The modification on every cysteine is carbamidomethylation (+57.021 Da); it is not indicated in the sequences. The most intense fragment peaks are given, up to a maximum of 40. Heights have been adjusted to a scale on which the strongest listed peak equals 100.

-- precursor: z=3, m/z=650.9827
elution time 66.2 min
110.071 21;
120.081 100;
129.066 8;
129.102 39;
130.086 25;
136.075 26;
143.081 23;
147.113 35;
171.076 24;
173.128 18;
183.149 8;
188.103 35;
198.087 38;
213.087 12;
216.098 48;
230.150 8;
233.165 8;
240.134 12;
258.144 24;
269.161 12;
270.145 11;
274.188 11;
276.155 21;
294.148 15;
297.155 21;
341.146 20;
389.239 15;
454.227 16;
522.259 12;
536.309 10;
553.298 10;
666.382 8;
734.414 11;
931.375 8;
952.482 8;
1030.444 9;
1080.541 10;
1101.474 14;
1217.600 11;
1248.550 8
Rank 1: NTVFGSQHQMDVAFLEK, 99%
Chemical formula: C86H131N23O27S | Theoretical neutral mass: 1949.9305 Da | Mass error: -2.2 ppm | Bonds covered: 8 of 16 | Protein: Pyridoxal-dependent decarboxylase domain-containing protein 1 (PDXDC1, Q6P996) | Location: 207-223 | Precursor neutral mass: 1949.926 Da | Stretches of unproven order: N1-T2, V3-Q7, M10-A13
Identified fragments: 147.11 y1 +K | 276.16 y2 +E | 389.24 y3 +L | 536.31 y4 +F | 952.48 y8 | 1080.54 y9 +Q | 1217.60 y10 +H | 216.10 b2 +NT | 129.10 y1-H2O | 130.09 y1-NH3 | 258.14 y2-H2O | 198.09 b2-H2O | 297.16 b3-H2O | 188.10 a2 | 110.07 imm. H | 120.08 imm. F

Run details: Species of origin: Homo sapiens. Sample details: clinical group: histologically normal; time: adult; material: liver; extract: basic reversed-phase peptide fractionation; method: basic reversed-phase fractionation, LTQ Orbitrap Elite; fraction: 23. Fragmentation = HCD.